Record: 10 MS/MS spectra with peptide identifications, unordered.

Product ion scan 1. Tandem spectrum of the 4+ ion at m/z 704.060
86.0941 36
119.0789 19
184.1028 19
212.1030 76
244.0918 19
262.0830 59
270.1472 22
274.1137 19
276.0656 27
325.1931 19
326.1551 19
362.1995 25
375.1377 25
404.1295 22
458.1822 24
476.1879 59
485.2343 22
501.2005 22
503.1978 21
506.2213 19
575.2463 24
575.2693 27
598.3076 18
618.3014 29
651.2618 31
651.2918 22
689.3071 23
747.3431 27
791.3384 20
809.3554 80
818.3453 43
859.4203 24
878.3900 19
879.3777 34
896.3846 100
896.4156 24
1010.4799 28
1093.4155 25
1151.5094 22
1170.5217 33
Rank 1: TC(+57.02)VDVNEC(+57.02)DLNPNIC(+57.02)LSGTC(+57.02)ENTK
Posterior probability: 0.90
Lower-ranked matches: none
Fragment ions: 362.1995 = y(3) | 651.2918 = y(5) | 809.3554 = y(7) | 896.3846 = y(8) | 747.3431 = y(13)^2 | 262.0830 = b(2) | 476.1879 = b(4) | 575.2463 = b(5) | 689.3071 = b(6) | 818.3453 = b(7) | 1093.4155 = b(9) | 791.3384 = y(7)-18 | 878.3900 = y(8)-18 | 1151.5094 = y(10)-18 | 458.1822 = b(4)-18 | 375.1377 = int. C(+57.02)VD | 503.1978 = int. VNEC(+57.02) | 598.3076 = int. PNIC(+57.02)L | 86.0941 = imm L/I

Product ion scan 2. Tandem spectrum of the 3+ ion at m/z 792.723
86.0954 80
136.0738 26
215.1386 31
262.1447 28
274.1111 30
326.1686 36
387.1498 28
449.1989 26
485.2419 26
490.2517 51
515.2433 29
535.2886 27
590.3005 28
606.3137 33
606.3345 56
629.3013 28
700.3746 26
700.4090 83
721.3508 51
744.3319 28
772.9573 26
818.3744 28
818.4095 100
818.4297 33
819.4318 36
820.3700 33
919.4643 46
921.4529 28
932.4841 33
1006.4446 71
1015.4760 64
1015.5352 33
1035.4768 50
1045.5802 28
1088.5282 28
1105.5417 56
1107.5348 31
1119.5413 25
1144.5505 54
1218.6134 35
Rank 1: VGEYWWNAILEGEEPIDIDK
Posterior probability: 0.90
Lower-ranked matches: none
Fragment ions: 262.1447 = y(2) | 490.2517 = y(4) | 700.3746 = y(6) | 1015.4760 = y(9) | 1144.5505 = y(10) | 449.1989 = b(4) | 1006.4446 = b(8) | 1119.5413 = b(9) | 86.0954 = imm L/I | 136.0738 = imm Y

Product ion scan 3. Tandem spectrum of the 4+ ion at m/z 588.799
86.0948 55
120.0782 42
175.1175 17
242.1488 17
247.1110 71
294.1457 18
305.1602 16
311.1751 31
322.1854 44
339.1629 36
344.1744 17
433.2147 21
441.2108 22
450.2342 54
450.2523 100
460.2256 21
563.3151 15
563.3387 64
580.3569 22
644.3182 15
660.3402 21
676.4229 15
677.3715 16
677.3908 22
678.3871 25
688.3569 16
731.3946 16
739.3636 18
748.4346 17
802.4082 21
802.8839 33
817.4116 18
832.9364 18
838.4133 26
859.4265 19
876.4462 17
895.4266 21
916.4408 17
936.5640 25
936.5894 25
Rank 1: (-17.03)-QNLFTTWSHHLQQANIQFR
Posterior probability: 0.90
Lower-ranked matches: none
Fragment ions: 175.1175 = y(1) | 322.1854 = y(2) | 450.2523 = y(3) | 563.3387 = y(4) | 677.3715 = y(5) | 832.9364 = y(13)^2 | 339.1629 = b(3) | 802.8839 = b(13)^2 | 838.4133 = b(14)^2 | 895.4266 = b(15)^2 | 305.1602 = y(2)-17 | 433.2147 = y(3)-17 | 660.3402 = y(5)-17 | 731.3946 = y(6)-17 | 859.4265 = y(7)-17 | 311.1751 = a(3) | 242.1488 = int. LQ | 86.0948 = imm L/I | 120.0782 = imm F

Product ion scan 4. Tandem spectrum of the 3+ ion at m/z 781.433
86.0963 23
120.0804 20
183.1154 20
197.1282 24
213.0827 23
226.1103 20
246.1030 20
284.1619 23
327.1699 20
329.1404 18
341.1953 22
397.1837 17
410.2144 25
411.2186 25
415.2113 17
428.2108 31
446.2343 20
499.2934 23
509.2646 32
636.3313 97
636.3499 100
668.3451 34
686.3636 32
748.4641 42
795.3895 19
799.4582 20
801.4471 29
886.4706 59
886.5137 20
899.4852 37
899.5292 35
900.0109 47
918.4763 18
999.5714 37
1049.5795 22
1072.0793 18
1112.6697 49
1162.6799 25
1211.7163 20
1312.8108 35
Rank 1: VTTGSVPVSMATVIIHIPQYTK
Posterior probability: 0.90
Lower-ranked matches: none
Fragment ions: 411.2186 = y(3) | 636.3313 = y(5) | 886.4706 = y(7) | 999.5714 = y(8) | 1211.7163 = y(10) | 801.4471 = y(14)^2 | 899.4852 = y(16)^2 | 183.1154 = b(2)-18 | 284.1619 = b(3)-18 | 428.2108 = b(5)-18 | 86.0963 = imm L/I

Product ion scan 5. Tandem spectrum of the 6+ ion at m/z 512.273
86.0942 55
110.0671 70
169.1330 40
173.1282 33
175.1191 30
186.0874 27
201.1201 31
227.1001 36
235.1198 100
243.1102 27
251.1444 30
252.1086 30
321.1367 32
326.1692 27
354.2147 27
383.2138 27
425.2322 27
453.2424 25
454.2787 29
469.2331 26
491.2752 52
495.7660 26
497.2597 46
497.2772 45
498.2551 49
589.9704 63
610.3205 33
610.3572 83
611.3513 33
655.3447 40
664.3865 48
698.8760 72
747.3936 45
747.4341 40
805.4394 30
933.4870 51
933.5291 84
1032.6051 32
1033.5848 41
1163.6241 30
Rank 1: GQGTVLLHNSVPVADGQPHEVSVHINAHR
Posterior probability: 0.90
Lower-ranked matches: none
Fragment ions: 175.1191 = y(1) | 383.2138 = y(3) | 497.2597 = y(4) | 747.3936 = y(6) | 933.4870 = y(8) | 186.0874 = b(2) | 243.1102 = b(3) | 86.0942 = imm L/I

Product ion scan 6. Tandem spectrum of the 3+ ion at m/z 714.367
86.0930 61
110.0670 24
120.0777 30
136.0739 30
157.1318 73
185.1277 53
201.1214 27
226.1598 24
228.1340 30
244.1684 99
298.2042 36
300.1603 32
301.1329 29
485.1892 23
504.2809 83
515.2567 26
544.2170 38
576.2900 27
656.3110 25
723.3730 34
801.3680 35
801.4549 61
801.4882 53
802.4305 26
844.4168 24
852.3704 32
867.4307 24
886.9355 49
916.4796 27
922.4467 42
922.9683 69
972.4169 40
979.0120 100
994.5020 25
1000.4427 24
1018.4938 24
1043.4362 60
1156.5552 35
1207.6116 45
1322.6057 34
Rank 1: ALLADIEAHYQDPSLPYPK
Posterior probability: 0.90
Lower-ranked matches: none
Fragment ions: 244.1684 = y(2) | 504.2809 = y(4) | 801.4549 = y(7) | 916.4796 = y(8) | 1207.6116 = y(10) | 886.9355 = y(15)^2 | 922.4467 = y(16)^2 | 185.1277 = b(2) | 157.1318 = a(2) | 544.2170 = int. HYQD | 136.0739 = imm Y

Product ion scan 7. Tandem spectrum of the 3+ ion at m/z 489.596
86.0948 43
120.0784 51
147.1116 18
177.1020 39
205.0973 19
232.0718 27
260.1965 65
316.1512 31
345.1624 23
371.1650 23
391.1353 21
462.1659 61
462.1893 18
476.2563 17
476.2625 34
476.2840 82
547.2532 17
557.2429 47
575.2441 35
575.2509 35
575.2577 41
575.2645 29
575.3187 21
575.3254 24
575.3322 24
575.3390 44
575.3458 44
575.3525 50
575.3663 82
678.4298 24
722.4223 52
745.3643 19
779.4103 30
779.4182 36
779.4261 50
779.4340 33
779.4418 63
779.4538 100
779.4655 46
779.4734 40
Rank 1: TEC(+57.02)ALLGFVTDLK
Posterior probability: 0.99
Lower-ranked matches: none
Fragment ions: 147.1116 = y(1) | 260.1965 = y(2) | 476.2625 = y(4) | 575.3390 = y(5) | 722.4223 = y(6) | 779.4261 = y(7) | 391.1353 = b(3) | 462.1659 = b(4) | 575.2509 = b(5) | 745.3643 = b(7) | 557.2429 = b(5)-18 | 547.2532 = a(5) | 316.1512 = int. VTD | 86.0948 = imm L/I | 120.0784 = imm F

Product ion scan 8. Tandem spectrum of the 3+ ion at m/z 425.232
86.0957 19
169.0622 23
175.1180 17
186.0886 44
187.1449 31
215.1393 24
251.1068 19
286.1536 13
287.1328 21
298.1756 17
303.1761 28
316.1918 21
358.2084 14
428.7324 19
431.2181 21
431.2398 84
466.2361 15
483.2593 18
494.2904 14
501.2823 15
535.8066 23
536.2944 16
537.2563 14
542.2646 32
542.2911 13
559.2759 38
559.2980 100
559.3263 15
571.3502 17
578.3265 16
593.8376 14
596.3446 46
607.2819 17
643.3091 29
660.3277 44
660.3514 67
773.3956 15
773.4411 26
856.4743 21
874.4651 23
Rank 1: GQTLTLTQQQR
Posterior probability: 0.99
Lower-ranked matches: none
Fragment ions: 175.1180 = y(1) | 303.1761 = y(2) | 431.2398 = y(3) | 559.2980 = y(4) | 660.3514 = y(5) | 773.4411 = y(6) | 874.4651 = y(7) | 494.2904 = y(8)^2 | 186.0886 = b(2) | 287.1328 = b(3) | 286.1536 = y(2)-17 | 542.2646 = y(4)-17 | 643.3091 = y(5)-17 | 856.4743 = y(7)-18 | 428.7324 = y(7)-18^2 | 535.8066 = y(9)-18^2 | 536.2944 = y(9)-17^2 | 169.0622 = b(2)-17 | 483.2593 = b(5)-18 | 596.3446 = b(6)-18 | 187.1449 = int. TL-28 | 215.1393 = int. TL | 86.0957 = imm L/I

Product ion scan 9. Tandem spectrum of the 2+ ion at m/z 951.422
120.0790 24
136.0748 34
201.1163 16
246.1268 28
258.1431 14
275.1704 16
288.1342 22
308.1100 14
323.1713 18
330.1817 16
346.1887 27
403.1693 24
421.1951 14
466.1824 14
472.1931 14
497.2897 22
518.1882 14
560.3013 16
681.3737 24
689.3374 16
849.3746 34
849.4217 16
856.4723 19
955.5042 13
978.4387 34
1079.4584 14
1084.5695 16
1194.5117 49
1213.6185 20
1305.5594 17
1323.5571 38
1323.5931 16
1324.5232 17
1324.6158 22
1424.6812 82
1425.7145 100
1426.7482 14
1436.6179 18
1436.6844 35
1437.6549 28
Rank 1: ASFC(+57.02)LEDTEC(+57.02)EGDIQK
Posterior probability: 0.90
Lower-ranked matches: none
Fragment ions: 275.1704 = y(2) | 560.3013 = y(5) | 689.3374 = y(6) | 849.3746 = y(7) | 978.4387 = y(8) | 1079.4584 = y(9) | 1194.5117 = y(10) | 1323.5571 = y(11) | 1436.6179 = y(12) | 466.1824 = b(4) | 258.1431 = y(2)-17 | 288.1342 = b(3)-18 | 518.1882 = int. C(+57.02)LED | 120.0790 = imm F

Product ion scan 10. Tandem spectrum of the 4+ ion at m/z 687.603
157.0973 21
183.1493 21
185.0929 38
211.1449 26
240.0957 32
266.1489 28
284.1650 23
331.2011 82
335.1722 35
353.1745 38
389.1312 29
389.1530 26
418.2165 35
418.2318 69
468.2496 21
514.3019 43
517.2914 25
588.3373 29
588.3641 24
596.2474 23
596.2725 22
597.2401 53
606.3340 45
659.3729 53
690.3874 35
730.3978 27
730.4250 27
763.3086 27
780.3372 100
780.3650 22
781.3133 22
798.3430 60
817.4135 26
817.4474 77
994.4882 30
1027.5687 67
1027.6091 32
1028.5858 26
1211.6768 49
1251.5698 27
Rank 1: QPSWDPSPVSSTVPAPSPLSAAAVSPSK
Posterior probability: 0.90
Lower-ranked matches: none
Fragment ions: 331.2011 = y(3) | 418.2318 = y(4) | 517.2914 = y(5) | 588.3373 = y(6) | 659.3729 = y(7) | 730.3978 = y(8) | 817.4474 = y(9) | 1027.5687 = y(11) | 514.3019 = y(11)^2 | 1211.6768 = y(13) | 606.3340 = y(13)^2 | 690.3874 = y(15)^2 | 798.3430 = b(7) | 157.0973 = y(3)-18^2 | 596.2474 = b(5)-18 | 597.2401 = b(5)-17 | 780.3372 = b(7)-18 | 781.3133 = b(7)-17 | 1251.5698 = b(12)-18 | 183.1493 = int. PL-28 | 185.0929 = int. PS | 211.1449 = int. PL | 266.1489 = int. PAP | 468.2496 = int. PSPVS

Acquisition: organism=Homo sapiens. The protein sample was treated with trypsin for digestion. The experiment used TripleTOF 5600 as its mass spectrometer.